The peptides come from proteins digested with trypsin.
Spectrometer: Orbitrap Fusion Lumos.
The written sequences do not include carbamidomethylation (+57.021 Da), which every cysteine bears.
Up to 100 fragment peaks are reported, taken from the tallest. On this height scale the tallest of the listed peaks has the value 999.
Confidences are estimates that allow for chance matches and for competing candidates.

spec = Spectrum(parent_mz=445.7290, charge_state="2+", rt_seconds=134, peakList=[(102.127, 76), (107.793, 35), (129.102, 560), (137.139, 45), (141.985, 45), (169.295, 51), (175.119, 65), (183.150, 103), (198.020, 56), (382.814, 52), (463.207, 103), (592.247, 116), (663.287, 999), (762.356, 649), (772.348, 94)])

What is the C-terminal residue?
R, that is, arginine.

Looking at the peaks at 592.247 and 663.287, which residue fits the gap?
The separation is 71.040, consistent with alanine (A) at residue mass 71.037.

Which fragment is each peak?
y1: 175.119
y3: 463.207
y4: 592.247
y5: 663.287
y6: 762.356

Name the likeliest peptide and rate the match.
#1 KVAECQR (firm, 99%)

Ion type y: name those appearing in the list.
y1, y3, y4, y5 and y6.

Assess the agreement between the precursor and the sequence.
Since the calculated m/z is 445.7293, the error works out to -0.6 ppm.

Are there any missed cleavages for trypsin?
1, located after K1.